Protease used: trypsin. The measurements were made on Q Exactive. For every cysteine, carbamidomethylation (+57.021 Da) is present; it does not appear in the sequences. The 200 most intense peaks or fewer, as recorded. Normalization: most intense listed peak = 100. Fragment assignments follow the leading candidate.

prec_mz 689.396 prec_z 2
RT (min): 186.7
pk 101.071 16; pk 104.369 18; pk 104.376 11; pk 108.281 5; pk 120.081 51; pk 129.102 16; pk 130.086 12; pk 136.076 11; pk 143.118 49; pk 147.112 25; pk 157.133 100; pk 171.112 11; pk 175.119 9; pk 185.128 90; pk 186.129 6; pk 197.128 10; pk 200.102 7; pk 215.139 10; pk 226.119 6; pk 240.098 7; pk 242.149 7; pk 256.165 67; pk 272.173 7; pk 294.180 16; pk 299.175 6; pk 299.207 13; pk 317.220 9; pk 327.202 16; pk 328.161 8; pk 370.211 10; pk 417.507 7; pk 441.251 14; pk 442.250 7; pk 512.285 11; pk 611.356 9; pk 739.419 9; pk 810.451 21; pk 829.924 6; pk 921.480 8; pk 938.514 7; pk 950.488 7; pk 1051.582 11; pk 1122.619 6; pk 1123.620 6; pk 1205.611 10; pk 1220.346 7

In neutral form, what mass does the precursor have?
It is 1376.777 Da, since (m/z − 1.00728) × 2 gives that value.

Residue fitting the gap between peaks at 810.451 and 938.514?
Spacing 128.063 -> glutamine (Q), residue mass 128.059.

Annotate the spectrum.
y1 147.11
y2 294.18
y3 441.25
y4 512.29
y5 611.36
y6 739.42
y6²⁺ 370.21
y7 810.45
y8 938.51
y9 1051.58
y10 1122.62
b2 185.13
b3 256.17
b4 327.20
y1-H2O 129.10
y1-NH3 130.09
y8-NH3 921.48
a2 157.13
a4 299.21
int(VA-CO) 143.12
int(VA) 171.11
int(QA) 200.10
int(LQ) 242.15
int(QAQ) 328.16
imm Q 101.07
imm F 120.08
y3 13C 442.25
y10 13C 1123.62

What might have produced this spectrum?
ALAALQAQVAFFK (prob. 99%)

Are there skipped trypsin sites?
No missed cleavages.

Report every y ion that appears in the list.
y1, y2, y3, y4, y5, y6, y7, y8, y9 and y10.

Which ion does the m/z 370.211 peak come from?
Ion: y6²⁺. m/z: 370.211. Corresponds to the last 6 residues (QVAFFK), charge 2+.